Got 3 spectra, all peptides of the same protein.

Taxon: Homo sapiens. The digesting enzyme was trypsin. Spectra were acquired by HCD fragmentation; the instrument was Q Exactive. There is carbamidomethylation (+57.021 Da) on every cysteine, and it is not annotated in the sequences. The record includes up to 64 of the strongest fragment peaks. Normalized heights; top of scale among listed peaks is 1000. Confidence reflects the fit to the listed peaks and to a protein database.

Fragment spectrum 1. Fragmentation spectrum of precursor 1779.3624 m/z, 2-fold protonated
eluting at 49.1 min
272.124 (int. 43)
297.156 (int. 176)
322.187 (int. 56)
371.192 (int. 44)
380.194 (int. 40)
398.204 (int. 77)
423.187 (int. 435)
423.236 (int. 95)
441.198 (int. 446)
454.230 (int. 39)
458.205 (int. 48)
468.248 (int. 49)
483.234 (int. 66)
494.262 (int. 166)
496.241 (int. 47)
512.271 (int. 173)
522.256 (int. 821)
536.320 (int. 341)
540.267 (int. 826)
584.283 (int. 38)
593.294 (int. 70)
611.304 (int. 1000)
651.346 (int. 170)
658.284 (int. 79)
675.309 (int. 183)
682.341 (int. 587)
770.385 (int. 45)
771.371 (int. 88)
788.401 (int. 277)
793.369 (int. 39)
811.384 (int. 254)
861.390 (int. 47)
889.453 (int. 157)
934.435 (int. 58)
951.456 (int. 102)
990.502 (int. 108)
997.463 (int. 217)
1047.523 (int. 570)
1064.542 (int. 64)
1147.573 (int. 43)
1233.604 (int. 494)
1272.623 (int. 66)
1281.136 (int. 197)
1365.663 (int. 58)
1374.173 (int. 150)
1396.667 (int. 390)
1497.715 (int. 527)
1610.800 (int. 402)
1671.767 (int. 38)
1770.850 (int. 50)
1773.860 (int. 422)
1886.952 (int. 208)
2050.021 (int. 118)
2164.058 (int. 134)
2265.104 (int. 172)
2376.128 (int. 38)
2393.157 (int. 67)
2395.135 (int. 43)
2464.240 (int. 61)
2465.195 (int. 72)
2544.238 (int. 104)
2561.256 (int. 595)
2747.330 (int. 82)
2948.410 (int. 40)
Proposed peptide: (-17.03)-QIDTVAAEWPAQTNYLYLTYWGTTHDLTFR (99%)
Assigned peaks: AAE internal at 272.124, PAQ internal at 297.156, y2 at 322.187, VAAE internal at 371.192, PAQT internal at 398.204, b4-H2O at 423.187, y3 at 423.236, b4 at 441.198, AAEW internal at 458.205, WPAQ internal at 483.234, a5 at 512.271, b5-H2O at 522.256, y4 at 536.320, b5 at 540.267, b6-H2O at 593.294, b6 at 611.304, y5 at 651.346, PAQTNY internal at 675.309, b7 at 682.341, y6 at 788.401, b8-H2O at 793.369, b8 at 811.384, y7 at 889.453, y8 at 990.502, b9 at 997.463, y9 at 1047.523, y10 at 1233.604, y21-NH3²⁺ at 1272.623, y21²⁺ at 1281.136, y22-NH3²⁺ at 1365.663, y22²⁺ at 1374.173, y11 at 1396.667, y12 at 1497.715, y13 at 1610.800, b15 at 1671.767, p-NH3²⁺ at 1770.850, y14 at 1773.860, y15 at 1886.952, y16 at 2050.021, y17 at 2164.058, y18 at 2265.104, y19-NH3 at 2376.128, y19 at 2393.157, y21-NH3 at 2544.238, y21 at 2561.256, y22 at 2747.330

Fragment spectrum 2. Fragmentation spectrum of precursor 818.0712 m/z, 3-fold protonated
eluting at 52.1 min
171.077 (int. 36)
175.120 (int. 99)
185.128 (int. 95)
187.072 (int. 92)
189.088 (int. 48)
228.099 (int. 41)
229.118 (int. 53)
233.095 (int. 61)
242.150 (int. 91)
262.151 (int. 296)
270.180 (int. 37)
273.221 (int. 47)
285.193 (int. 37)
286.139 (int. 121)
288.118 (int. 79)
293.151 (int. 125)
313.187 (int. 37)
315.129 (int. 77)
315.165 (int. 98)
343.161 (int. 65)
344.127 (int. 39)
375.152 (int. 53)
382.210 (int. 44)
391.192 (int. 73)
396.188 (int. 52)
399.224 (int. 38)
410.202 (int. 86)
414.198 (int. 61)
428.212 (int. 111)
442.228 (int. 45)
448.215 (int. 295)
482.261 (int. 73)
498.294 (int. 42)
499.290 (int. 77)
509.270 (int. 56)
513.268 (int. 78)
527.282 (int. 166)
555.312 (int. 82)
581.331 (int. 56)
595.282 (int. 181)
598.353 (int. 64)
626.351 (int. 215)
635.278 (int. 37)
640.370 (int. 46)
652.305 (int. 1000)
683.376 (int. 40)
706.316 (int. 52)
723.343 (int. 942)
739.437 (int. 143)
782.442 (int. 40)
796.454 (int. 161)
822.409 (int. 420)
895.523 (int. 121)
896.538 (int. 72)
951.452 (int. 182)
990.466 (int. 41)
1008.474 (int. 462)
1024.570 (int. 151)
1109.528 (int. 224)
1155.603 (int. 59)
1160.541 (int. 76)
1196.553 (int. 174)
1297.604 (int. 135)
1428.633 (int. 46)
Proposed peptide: LAGADVVLGVEMTSTGEVAGFGESR (99%)
Assigned peaks: TS-H2O internal at 171.077, y1 at 175.120, b2 at 185.128, AD internal at 187.072, TS internal at 189.088, VE internal at 229.118, MT internal at 233.095, b3 at 242.150, y2 at 262.151, VLG internal at 270.180, a4 at 285.193, ADV internal at 286.139, TGE internal at 288.118, b4 at 313.187, AGAD internal at 315.129, GADV internal at 343.161, STGE internal at 375.152, y3 at 391.192, LGVE internal at 399.224, b5-H2O at 410.202, b5 at 428.212, y4 at 448.215, a6 at 499.290, b6-H2O at 509.270, b6 at 527.282, y5 at 595.282, a7 at 598.353, b7 at 626.351, y6-NH3 at 635.278, y6 at 652.305, y7-NH3 at 706.316, y7 at 723.343, b8 at 739.437, b9 at 796.454, y8 at 822.409, b10 at 895.523, y9 at 951.452, y10-H2O at 990.466, y10 at 1008.474, b11 at 1024.570, y11 at 1109.528, b12 at 1155.603, y12 at 1196.553, y13 at 1297.604, y14 at 1428.633

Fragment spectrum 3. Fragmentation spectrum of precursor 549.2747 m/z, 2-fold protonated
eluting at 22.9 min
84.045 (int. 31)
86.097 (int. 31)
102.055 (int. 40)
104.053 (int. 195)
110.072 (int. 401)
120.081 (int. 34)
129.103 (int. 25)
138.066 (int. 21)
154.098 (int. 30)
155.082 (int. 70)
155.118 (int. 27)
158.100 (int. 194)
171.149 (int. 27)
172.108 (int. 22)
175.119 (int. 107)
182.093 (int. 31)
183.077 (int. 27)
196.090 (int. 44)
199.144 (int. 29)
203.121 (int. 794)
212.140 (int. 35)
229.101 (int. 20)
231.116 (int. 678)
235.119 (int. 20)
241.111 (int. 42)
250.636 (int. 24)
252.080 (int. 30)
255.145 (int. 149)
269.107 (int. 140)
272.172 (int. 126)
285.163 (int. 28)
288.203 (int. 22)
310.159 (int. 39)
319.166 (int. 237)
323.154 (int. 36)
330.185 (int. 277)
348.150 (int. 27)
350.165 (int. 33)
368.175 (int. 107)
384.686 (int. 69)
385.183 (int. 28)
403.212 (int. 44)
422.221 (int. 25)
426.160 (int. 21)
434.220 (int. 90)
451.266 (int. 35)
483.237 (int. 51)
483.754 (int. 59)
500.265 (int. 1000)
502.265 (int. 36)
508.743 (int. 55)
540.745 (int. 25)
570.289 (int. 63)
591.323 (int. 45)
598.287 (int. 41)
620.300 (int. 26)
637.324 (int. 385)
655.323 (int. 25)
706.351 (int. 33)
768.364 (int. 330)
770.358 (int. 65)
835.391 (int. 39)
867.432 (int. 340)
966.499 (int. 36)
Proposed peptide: MVVMHPMPR (99%)
Assigned peaks: M immonium at 104.053, H immonium at 110.072, VV-CO internal at 171.149, y1 at 175.119, VV internal at 199.144, a2 at 203.121, PM internal at 229.101, b2 at 231.116, HP internal at 235.119, MH-CO internal at 241.111, y4²⁺ at 250.636, y2-NH3 at 255.145, MH internal at 269.107, y2 at 272.172, y5²⁺ at 319.166, b3 at 330.185, VMH internal at 368.175, y6²⁺ at 384.686, y3 at 403.212, y7²⁺ at 434.220, y4-NH3 at 483.237, y8²⁺ at 483.754, y4 at 500.265, a5 at 570.289, b5 at 598.287, y5-NH3 at 620.300, y5 at 637.324, y6 at 768.364, y7 at 867.432, y8 at 966.499

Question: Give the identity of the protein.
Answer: Multifunctional protein CAD (CAD, P27708).